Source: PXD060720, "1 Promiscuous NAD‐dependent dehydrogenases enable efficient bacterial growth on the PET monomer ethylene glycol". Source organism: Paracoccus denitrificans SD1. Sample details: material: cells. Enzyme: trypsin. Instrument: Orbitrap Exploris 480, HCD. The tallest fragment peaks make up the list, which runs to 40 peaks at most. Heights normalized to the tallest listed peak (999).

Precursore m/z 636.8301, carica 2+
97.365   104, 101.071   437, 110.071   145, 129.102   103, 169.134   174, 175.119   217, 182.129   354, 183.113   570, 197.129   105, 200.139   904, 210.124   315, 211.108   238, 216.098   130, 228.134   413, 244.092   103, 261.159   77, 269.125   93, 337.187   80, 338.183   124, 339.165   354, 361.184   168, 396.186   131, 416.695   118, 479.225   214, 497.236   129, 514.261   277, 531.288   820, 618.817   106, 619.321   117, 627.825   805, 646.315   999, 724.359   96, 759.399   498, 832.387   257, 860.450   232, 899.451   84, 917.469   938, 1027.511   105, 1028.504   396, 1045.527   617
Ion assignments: 175.119 = y1; 514.261 = y4; 361.184 = b3; 531.288 = b5; 759.399 = b7; 1027.511 = b9; 497.236 = y4-NH3; 724.359 = y6-H2O; 627.825 = p-H2O++; 110.071 = imm H
Possible sequences:
- FVNAVLDHMAR | 0.50
- ELRDGGTVAAGAR | 0.10
- something unlisted | 0.40
The fragments do not clearly separate these candidates.
Observed mass: 1271.646 Da